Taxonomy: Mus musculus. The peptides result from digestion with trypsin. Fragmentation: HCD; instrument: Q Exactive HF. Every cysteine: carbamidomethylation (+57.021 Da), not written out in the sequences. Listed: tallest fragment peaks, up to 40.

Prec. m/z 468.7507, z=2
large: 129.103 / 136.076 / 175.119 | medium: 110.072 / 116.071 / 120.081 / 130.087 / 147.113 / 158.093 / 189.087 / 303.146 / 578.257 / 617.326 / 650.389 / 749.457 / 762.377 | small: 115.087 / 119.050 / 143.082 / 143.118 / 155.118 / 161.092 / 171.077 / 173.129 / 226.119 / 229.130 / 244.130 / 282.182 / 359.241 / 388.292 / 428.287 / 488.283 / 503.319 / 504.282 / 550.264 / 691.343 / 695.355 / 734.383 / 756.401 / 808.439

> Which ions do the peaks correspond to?
136.076	imm Y
158.093	y1-NH3
175.119	y1
229.130	y2-NH3
303.146	b2-NH3
359.241	y3
488.283	y4
550.264	a4
578.257	b4
617.326	y5
691.343	b5
734.383	a6
756.401	y6-NH3
762.377	b6

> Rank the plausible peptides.
YREELAR [0.99]

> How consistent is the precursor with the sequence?
Error in ppm: +4.7 (calculated m/z 468.7485).

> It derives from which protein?
NADPH--cytochrome P450 reductase (Por, P37040), residues 575 to 581.

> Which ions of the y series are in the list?
y1, y3, y4 and y5.